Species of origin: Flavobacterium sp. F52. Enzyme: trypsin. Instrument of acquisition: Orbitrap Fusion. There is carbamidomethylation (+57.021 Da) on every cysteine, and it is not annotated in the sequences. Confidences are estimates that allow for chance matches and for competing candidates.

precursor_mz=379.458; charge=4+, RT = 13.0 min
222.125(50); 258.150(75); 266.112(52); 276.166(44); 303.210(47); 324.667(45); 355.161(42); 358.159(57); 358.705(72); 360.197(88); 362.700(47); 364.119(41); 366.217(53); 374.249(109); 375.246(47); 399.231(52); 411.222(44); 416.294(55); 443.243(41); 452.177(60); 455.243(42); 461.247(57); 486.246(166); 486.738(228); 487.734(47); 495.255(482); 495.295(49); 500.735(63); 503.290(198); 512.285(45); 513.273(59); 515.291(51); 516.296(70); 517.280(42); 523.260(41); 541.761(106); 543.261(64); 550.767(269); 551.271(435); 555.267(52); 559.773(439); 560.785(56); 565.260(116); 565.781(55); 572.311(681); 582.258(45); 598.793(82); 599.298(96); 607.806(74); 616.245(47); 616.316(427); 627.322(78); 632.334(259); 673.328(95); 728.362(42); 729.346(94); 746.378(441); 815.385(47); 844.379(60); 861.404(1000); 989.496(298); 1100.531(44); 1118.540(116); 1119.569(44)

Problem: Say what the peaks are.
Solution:
303.210: y2
374.249: y3
486.246: y8-H2O^2+
486.738: y8-NH3^2+
495.255: y8^2+
503.290: y4
550.767: y9-H2O^2+
559.773: y9^2+
607.806: y10-NH3^2+
616.316: y10^2+
632.334: y5
728.362: y6-H2O
729.346: y6-NH3
746.378: y6
844.379: y7-NH3
861.404: y7
989.496: y8
1100.531: y9-H2O
1118.540: y9

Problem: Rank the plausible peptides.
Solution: IAVIEKDNEEAKR (very high)

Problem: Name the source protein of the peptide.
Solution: Elongation factor Ts (tsf, A0A444VU99, Flavobacterium anhuiense), residues 226 to 238.

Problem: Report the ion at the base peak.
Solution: Ion y7 is the peak at m/z 861.404: the last 7 residues (DNEEAKR), charge 1+.

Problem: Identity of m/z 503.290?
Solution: The peak at m/z 503.290 comes from y4, that is, the last 4 residues (EAKR), charge 1+.

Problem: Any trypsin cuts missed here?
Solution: 2, on the C-terminal side of K6 and K12.